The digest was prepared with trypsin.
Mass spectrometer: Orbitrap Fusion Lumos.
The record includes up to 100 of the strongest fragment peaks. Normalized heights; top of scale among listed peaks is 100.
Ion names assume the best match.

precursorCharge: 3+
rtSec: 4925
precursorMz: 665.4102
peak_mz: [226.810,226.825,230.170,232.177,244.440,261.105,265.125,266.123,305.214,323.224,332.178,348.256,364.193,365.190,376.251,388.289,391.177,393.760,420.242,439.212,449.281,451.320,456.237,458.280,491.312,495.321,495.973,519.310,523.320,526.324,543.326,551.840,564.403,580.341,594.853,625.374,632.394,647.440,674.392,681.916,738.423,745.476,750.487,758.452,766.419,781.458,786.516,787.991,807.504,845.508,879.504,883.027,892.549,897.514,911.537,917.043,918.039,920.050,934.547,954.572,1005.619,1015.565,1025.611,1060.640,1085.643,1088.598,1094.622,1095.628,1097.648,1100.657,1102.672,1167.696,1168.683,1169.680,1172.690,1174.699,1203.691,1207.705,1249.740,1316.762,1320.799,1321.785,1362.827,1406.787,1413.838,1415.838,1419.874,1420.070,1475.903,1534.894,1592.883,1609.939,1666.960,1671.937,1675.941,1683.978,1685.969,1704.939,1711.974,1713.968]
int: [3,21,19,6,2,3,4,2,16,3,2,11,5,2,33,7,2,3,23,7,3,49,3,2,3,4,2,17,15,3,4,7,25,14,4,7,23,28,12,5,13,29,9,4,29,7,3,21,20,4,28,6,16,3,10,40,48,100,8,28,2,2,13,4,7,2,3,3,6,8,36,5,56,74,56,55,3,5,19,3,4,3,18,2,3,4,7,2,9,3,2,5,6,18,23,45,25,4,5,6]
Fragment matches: 451.320 -> y1, 647.440 -> y3, 1005.619 -> y6, 1102.672 -> y7, 551.840 -> y7^2, 1249.740 -> y8, 625.374 -> y8^2, 1362.827 -> y9, 681.916 -> y9^2, 1475.903 -> y10, 787.991 -> y11^2, 420.242 -> b1, 519.310 -> b2, 632.394 -> b3, 745.476 -> b4, 892.549 -> b5, 1060.640 -> b7, 674.392 -> b9^2, 786.516 -> y4-NH3, 393.760 -> y4-NH3^2, 1085.643 -> y7-NH3, 543.326 -> y7-NH3^2, 491.312 -> a2, 456.237 -> internal PAMR, 305.214 -> intact tag
Match: (tmtpro)-DVILFPAMRPVK(tmtpro), probability 0.99
Modifications: a TMTpro tag on the N-terminus and a TMTpro tag on K12; Elemental formula: C81[13C]14H158N18[15N]4O21S; Matched intensity: 26%; Bonds covered: 9 of 11; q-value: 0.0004; Precursor neutral mass: 1993.209 Da